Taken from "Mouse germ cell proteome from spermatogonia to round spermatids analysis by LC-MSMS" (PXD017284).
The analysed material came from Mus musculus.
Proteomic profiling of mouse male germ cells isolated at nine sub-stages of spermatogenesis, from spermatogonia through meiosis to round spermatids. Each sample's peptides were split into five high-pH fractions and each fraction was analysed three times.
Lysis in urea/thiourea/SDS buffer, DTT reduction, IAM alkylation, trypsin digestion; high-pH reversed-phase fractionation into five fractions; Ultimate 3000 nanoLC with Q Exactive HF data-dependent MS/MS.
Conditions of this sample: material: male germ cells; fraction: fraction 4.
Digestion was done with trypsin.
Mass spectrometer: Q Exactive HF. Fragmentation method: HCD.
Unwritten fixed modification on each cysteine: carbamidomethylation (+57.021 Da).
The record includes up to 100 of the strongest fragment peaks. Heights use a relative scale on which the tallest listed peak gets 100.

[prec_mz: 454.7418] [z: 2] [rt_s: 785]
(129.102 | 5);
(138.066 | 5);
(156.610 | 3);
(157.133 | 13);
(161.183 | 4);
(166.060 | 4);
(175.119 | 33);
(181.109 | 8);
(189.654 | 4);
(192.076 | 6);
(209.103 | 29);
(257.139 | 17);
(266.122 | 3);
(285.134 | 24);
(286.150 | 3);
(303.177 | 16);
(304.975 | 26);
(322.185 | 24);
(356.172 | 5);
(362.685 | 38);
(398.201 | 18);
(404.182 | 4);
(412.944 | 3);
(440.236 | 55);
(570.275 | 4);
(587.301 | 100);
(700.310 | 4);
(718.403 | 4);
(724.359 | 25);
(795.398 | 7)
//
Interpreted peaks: 157.13 (a2), 175.12 (y1), 181.11 (int. AH-CO), 209.10 (int. AH), 257.14 (int. HF-CO), 266.12 (int. HQ), 285.13 (int. HF), 286.15 (y2-NH3), 303.18 (y2), 322.19 (b3), 356.17 (int. AHF), 362.69 (y5(2+)), 398.20 (y6(2+)), 440.24 (y3), 570.28 (y4-NH3), 587.30 (y4), 724.36 (y5), 795.40 (y6)
Candidates:
#1 IAHFHQR (confidence 99%)
Modifications: none | Molecular formula: C41H61N15O9 | Intensity explained: 85% | Protein match: 2-amino-3-ketobutyrate coenzyme A ligase, mitochondrial (Gcat, O88986) | Residues whose order the peaks leave open: none